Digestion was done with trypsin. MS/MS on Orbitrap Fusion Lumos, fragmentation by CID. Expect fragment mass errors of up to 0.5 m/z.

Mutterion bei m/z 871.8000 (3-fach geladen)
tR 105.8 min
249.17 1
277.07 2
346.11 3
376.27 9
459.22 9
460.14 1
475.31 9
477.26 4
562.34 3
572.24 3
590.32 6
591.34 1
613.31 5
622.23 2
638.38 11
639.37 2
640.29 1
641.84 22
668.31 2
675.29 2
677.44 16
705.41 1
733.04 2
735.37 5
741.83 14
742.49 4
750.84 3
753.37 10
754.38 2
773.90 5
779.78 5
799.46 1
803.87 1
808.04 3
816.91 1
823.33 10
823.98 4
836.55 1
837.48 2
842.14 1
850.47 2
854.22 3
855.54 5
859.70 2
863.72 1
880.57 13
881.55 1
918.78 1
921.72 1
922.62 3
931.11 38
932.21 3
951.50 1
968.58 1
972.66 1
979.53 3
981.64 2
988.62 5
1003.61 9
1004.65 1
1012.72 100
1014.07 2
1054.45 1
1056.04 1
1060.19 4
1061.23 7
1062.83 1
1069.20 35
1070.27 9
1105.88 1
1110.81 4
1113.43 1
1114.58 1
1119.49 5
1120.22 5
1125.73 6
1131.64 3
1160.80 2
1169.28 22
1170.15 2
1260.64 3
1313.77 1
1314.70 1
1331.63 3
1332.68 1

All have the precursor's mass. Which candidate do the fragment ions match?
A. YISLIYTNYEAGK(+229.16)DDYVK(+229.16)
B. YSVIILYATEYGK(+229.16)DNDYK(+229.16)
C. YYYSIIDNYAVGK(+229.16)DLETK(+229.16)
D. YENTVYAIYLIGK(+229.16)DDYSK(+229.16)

Option A, YISLIYTNYEAGK(+229.16)DDYVK(+229.16).

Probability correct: 0.99
Matched peaks:
mz,ion
346.11,b3-H2O
376.27,y1
459.22,b4-H2O
460.14,b4-H2O iso1
475.31,y2
477.26,b4
562.34,a5
572.24,b5-H2O
590.32,b5
591.34,b5 iso1
613.31,y6²⁺
638.38,y3
639.37,y3 iso1
641.84,y7²⁺
677.44,y8²⁺
733.04,y9-H2O²⁺
741.83,y9²⁺
753.37,y4 or b6
823.33,y10²⁺
850.47,y5-H2O
880.57,y11²⁺
931.11,y12²⁺ or b14²⁺
979.53,b15-H2O²⁺
988.62,b15²⁺
1003.61,y13-H2O²⁺
1012.72,y13²⁺
1060.19,y14-H2O²⁺
1069.20,y14²⁺
1119.49,b17²⁺
1125.73,y15²⁺
1131.64,b9
1169.28,y16²⁺
1260.64,b10
1331.63,b11
1332.68,b11 iso1